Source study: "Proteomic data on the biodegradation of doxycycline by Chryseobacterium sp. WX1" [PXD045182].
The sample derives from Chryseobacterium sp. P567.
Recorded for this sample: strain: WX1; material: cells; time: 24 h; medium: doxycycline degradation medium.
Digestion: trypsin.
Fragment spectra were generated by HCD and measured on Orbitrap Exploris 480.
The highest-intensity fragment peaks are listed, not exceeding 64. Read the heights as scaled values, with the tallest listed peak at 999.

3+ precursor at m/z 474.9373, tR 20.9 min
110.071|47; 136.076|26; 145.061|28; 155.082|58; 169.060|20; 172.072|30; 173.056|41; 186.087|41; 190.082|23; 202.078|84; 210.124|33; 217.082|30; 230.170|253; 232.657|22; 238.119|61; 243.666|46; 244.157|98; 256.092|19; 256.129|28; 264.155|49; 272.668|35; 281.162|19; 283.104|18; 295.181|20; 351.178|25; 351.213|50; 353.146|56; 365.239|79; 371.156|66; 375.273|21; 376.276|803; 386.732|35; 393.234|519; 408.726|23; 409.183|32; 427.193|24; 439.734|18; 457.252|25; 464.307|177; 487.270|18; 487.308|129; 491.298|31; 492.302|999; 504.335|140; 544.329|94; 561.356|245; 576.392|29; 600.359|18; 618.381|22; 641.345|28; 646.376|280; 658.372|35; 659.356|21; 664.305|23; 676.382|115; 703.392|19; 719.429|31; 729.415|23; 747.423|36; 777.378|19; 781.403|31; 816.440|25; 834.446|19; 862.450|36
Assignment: [+229.1629]-YVPGTDGQK[+229.1629]
Confidence in the match: 0.99
Mods: a TMT 6/10/11-plex tag on the N-terminus and a TMT 6/10/11-plex tag on K9; Chemical formula: C58[13C]8H105N13[15N]2O19; Monoisotopic mass: 1421.7920 Da; Matched intensity: 84%; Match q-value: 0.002; Protein match: Tryptophan--tRNA ligase (trpS, A0A411DNV6); Position in protein: 184-192; Order not shown by the fragments: none
Fragment annotation:
110.071|47 ?; 136.076|26 imm. Y; 145.061|28 int. DG-CO; 155.082|58 int. PG; 169.060|20 ?; 172.072|30 ?; 173.056|41 int. DG; 186.087|41 int. GQ; 190.082|23 ?; 202.078|84 ?; 210.124|33 ?; 217.082|30 int. TD; 230.170|253 intact tag; 232.657|22 ?; 238.119|61 int. PGT-H2O; 243.666|46 ?; 244.157|98 y2-NH3++; 256.092|19 ?; 256.129|28 int. PGT; 264.155|49 ?; 272.668|35 y3-NH3++; 281.162|19 ?; 283.104|18 ?; 295.181|20 ?; 351.178|25 ?; 351.213|50 ?; 353.146|56 ?; 365.239|79 a1; 371.156|66 int. PGTD; 375.273|21 ?; 376.276|803 y1; 386.732|35 ?; 393.234|519 b1; 408.726|23 y6-H2O++; 409.183|32 ?; 427.193|24 ?; 439.734|18 ?; 457.252|25 y7-H2O++; 464.307|177 a2; 487.270|18 ?; 487.308|129 y2-NH3; 491.298|31 ?; 492.302|999 b2; 504.335|140 y2; 544.329|94 y3-NH3; 561.356|245 y3; 576.392|29 ?; 600.359|18 ?; 618.381|22 a4; 641.345|28 ?; 646.376|280 b4; 658.372|35 y4-H2O; 659.356|21 y4-NH3; 664.305|23 ?; 676.382|115 y4; 703.392|19 ?; 719.429|31 a5; 729.415|23 b5-H2O; 747.423|36 b5; 777.378|19 ?; 781.403|31 ?; 816.440|25 y6-H2O; 834.446|19 y6; 862.450|36 b6